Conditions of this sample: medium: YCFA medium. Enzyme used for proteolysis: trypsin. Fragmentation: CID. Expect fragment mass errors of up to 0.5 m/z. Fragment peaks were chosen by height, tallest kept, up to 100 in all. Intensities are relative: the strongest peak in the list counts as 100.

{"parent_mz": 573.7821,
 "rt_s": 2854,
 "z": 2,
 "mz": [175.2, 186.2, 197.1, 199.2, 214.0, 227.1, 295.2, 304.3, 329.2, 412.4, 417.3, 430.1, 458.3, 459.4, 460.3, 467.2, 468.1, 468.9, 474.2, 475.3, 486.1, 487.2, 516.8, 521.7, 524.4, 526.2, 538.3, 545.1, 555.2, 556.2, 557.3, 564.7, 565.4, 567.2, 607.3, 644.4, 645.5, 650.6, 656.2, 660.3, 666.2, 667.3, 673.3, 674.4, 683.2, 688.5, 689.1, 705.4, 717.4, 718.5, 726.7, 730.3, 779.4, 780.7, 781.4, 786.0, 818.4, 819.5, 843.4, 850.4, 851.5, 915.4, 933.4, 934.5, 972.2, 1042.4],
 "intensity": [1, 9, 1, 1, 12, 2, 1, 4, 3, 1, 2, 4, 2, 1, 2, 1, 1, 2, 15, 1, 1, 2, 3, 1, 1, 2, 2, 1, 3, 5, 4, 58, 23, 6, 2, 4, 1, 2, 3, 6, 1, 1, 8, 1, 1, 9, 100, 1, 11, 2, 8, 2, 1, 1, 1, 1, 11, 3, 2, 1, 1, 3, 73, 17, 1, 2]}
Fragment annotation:
186.2 → a2
214.0 → b2
304.3 → y2
329.2 → b3
417.3 → y3
430.1 → b4
458.3 → y8-H2O++
474.2 → y4
475.3 → y4 13C
487.2 → b5
516.8 → y9++
564.7 → precursor-H2O++
656.2 → b6-NH3
660.3 → y5
673.3 → b6
674.4 → b6 13C
717.4 → y6
718.5 → y6 13C
730.3 → b7
818.4 → y7
819.5 → y7 13C
843.4 → b8
915.4 → y8-H2O
933.4 → y8
934.5 → y8 13C
Candidate: NVDTGWGLER
Match confidence: 0.99
Other possibilities: n/a
Chemical formula: C49H75N15O17
Theoretical neutral mass: 1145.5465 Da
Protein match: Alanine--tRNA ligase (alaS, A0A1M5ZIY5)
Taxon: Butyrivibrio fibrisolvens
Order not fixed by the main ion series: E9-R10